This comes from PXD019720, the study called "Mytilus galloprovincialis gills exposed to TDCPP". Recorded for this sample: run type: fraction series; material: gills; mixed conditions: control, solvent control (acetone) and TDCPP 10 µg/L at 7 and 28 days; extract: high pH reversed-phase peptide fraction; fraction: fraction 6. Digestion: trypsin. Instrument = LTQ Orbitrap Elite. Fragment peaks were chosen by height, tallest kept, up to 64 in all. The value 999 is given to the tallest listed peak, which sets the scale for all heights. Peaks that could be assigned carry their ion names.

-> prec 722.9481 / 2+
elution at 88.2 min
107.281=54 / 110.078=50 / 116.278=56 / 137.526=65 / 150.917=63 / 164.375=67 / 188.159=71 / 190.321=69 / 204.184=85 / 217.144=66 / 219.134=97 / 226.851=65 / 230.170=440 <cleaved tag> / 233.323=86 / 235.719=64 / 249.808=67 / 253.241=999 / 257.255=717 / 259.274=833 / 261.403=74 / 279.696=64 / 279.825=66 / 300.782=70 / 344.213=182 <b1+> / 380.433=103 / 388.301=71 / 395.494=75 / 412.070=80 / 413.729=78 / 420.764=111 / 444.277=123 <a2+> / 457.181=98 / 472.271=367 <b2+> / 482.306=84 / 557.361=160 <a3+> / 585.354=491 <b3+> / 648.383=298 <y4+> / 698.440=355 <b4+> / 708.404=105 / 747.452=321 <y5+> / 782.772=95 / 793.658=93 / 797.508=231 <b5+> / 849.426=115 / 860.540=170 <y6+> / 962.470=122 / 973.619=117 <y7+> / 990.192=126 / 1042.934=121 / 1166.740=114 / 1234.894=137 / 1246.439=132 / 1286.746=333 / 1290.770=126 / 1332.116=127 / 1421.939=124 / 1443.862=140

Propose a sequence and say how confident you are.
(tmt)-NQLIVSNAK(tmt) (prob. 99%)